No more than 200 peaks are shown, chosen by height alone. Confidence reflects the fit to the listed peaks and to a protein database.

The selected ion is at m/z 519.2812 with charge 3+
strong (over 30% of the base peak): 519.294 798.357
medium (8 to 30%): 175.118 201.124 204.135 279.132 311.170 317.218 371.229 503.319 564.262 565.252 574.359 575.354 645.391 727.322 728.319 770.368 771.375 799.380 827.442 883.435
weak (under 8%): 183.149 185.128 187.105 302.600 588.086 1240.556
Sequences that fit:
#1 RFEMYALAASVIGK | 99%
Mods: none; Elemental formula: C71H114N18O19S; Calculated mass: 1554.8228 Da; Explained intensity: 49%; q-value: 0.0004; Taxon: Cupriavidus metallidurans; Precursor neutral mass: 1554.822 Da
Fragment matches:
y2 +GK 204.135
y3 +I 317.218
y5 +SV 503.319
y6 +A 574.359
y7 +A 645.391
b4 564.262
b5 +Y 727.322
b6 +A 798.357
y2-NH3 187.105
y8-NH3²⁺ 371.229
a6 770.368
internal-AL 185.128
b5 iso1 728.319
a6 iso1 771.375

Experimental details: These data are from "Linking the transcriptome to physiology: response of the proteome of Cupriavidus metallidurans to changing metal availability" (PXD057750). The sample analysed here came from Cupriavidus metallidurans CH34. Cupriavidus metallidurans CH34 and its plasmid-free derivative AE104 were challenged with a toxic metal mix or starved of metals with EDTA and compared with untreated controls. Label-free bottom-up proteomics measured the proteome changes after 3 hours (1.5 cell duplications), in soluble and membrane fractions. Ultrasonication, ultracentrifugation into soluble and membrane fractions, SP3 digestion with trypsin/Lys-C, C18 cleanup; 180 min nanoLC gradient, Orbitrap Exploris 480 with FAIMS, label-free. Recorded for this sample: medium: Tris-buffered mineral salt medium with sodium gluconate. Digestion was done with trypsin. How were the spectra acquired? On Orbitrap Exploris 480, using HCD.